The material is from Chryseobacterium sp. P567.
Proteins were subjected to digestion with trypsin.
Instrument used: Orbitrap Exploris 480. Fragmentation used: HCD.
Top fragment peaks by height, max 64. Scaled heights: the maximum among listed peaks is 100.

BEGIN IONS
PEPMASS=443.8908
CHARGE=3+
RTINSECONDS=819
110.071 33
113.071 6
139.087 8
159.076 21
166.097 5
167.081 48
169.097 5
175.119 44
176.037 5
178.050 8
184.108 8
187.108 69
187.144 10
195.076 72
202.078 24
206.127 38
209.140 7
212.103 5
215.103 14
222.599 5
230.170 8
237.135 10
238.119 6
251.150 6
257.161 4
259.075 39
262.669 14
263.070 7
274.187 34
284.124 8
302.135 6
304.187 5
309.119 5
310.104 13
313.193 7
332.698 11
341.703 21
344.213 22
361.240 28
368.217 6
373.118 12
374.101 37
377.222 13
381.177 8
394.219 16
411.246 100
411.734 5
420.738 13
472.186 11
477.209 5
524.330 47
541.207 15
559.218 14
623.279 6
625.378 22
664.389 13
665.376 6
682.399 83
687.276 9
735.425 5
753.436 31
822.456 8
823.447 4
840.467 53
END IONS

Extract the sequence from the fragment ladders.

The neutral mass is 1328.651 Da for the 3+ precursor at m/z 443.8908.

In the y series, reading runs from the C-terminus and begins at water plus a proton (19.018):
y1 175.119: +156.101 = R
y2 274.187: +99.068 = V
y3 411.246: +137.059 = H
y4 524.330: +113.084 = L/I
y5 625.378: +101.048 = T
y6 682.399: +57.021 = G
y7 753.436: +71.037 = A
y8 840.467: +87.031 = S
From: last y ion; to: whole peptide (MH+); difference: 489.19 = a gap that this step does not resolve

These steps get as far as [gap 489.19]SAGTLHVR, leaving the gaps open. Mass does not tell L from I, so L stands for either.

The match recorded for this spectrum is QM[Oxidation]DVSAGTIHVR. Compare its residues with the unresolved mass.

489.19 Da is QM[Oxidation]DV, whose residues add up to 489.189.
Total: 1328.651 Da calculated, 1328.651 Da from the precursor.

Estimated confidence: 99%
Fragment annotation:
  110.071 imm H
  159.076 internal SA
  169.097 internal VS-H2O
  175.119 y1
  187.108 internal VS
  206.127 y3++
  209.140 internal HV-CO
  212.103 b2-CH4SO
  215.103 internal DV
  237.135 internal HV
  251.150 internal IH
  257.161 y2-NH3
  259.075 b2-NH3
  262.669 y4++
  263.070 internal M[Oxidation]D
  274.187 y2
  284.124 internal DVS-H2O
  302.135 internal DVS
  304.187 y5-H2O++
  313.193 y5++
  332.698 y6-H2O++
  341.703 y6++
  368.217 y7-H2O++
  373.118 b3-H2O
  374.101 b3-NH3
  377.222 y7++
  394.219 y3-NH3
  411.246 y3
  411.734 y8-H2O++
  420.738 y8++
  472.186 b4-H2O
  524.330 y4
  559.218 b5-H2O
  625.378 y5
  664.389 y6-H2O
  665.376 y6-NH3
  682.399 y6
  687.276 b7-H2O
  735.425 y7-H2O
  753.436 y7
  822.456 y8-H2O
  823.447 y8-NH3
  840.467 y8